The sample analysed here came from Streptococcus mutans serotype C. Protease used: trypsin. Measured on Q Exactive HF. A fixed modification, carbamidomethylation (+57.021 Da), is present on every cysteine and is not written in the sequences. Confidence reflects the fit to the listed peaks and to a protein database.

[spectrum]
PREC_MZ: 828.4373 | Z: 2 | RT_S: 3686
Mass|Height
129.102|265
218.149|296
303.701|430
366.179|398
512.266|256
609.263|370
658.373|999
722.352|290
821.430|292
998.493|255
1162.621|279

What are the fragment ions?
y2 +AK = 218.149 | y6 = 658.373 | y7 +Y = 821.430 | y10 +DLL = 1162.621 | b3 +IDH = 366.179 | b5 +QD = 609.263 | b6 +L = 722.352 | b8 +LY = 998.493 | y1-H2O = 129.102

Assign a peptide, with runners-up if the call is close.
IDHQDLLYPTLEAK
Assignment confidence: high, 99%
Lower-ranked matches: none

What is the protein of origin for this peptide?
Protein translocase subunit SecA (secA, Q8DSF0), residues 402 to 415.

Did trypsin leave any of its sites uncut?
No missed sites.

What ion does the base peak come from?
The identity of the m/z 658.373 peak is y6: the last 6 residues (PTLEAK), charge 1+.

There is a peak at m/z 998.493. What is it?
The peak at m/z 998.493 comes from b8, that is, the first 8 residues (IDHQDLLY), charge 1+.